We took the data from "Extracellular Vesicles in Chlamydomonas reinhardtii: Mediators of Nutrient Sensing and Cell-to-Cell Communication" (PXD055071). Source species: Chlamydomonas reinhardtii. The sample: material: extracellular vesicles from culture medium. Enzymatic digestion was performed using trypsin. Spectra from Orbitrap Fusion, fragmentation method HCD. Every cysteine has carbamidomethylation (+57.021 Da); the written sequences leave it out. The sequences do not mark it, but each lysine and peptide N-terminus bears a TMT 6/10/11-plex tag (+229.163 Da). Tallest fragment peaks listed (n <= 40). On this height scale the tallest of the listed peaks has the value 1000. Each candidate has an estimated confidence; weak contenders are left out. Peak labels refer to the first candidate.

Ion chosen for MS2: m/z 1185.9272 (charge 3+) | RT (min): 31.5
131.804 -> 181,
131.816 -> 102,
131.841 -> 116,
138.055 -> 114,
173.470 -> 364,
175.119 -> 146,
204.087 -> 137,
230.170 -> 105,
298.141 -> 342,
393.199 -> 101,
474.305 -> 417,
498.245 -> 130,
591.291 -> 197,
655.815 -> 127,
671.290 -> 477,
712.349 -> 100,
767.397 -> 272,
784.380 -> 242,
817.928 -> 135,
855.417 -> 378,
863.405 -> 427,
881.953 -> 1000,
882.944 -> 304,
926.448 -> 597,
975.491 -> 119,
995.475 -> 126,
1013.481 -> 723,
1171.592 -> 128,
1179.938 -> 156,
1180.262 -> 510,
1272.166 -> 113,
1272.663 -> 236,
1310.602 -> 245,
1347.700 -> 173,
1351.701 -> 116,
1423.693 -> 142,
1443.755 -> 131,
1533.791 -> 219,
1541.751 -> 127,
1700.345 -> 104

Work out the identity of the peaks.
{"175.12": "y(1)", "230.17": "cleaved tag", "298.14": "int(PAE)", "393.20": "b(1)", "474.31": "y(4)", "671.29": "b(3)", "767.40": "y(11)²⁺", "784.38": "b(4)", "817.93": "y(12)²⁺", "855.42": "b(5)", "863.41": "y(7)", "881.95": "y(14)²⁺", "926.45": "b(6)", "995.48": "b(7)-H2O", "1013.48": "b(7)", "1179.94": "prec-H2O³⁺", "1180.26": "prec-NH3³⁺", "1272.17": "y(22)²⁺", "1272.66": "y(22)²⁺ iso1", "1310.60": "b(10)", "1423.69": "b(11)", "1533.79": "y(11)", "1541.75": "b(25)²⁺"}

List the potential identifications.
M(diox)YDLAASPAEILAADGATPTKDNCDSVIR
Certainty: 90%